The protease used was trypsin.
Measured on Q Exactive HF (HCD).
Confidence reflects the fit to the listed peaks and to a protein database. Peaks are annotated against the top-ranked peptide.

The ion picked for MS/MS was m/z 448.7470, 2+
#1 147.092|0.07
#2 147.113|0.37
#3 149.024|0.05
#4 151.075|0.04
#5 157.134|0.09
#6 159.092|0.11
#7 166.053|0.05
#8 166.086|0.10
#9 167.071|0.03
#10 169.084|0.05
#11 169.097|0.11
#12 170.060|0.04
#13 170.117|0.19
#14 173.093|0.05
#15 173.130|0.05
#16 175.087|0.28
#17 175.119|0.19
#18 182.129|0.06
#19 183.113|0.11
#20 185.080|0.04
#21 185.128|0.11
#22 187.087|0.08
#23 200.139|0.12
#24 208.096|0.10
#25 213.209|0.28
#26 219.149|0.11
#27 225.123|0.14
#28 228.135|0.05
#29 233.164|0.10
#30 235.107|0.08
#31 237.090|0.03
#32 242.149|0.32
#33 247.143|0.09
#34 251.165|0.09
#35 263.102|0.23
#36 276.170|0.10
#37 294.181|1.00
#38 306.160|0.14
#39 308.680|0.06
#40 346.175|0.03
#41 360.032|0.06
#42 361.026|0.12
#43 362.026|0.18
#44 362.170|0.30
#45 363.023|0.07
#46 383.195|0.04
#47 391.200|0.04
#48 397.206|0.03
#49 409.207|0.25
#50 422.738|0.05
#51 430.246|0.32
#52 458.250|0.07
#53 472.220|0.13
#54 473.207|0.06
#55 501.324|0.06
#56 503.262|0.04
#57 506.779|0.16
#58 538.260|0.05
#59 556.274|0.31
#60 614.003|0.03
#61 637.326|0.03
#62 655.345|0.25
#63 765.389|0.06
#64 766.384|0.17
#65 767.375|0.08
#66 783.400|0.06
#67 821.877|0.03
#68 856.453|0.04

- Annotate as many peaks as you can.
  147.113 y1+, 225.123 b2-NH3+, 242.149 b2+, 276.170 y2-H2O+, 294.181 y2+, 362.170 internal VFD, 383.195 y6-H2O++, 391.200 y3-H2O+, 409.207 y3+, 538.260 y4-H2O+, 556.274 y4+, 637.326 y5-H2O+, 655.345 y5+, 765.389 y6-H2O+, 783.400 y6+

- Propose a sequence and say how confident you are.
  IQVFDFK
Est. probability: 0.99

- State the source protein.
  Aldo-keto reductase family 1 member B10 (AKR1B10, O60218), residues 274 to 280 (not unique: other genes encoding it, 1).

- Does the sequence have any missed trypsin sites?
  Zero.

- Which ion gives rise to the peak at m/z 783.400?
  The peak at m/z 783.400 is the ion y6+, which here means the last 6 residues (QVFDFK), charge 1+.

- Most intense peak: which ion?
  The ion y2+ accounts for m/z 294.181: the last 2 residues (FK), charge 1+.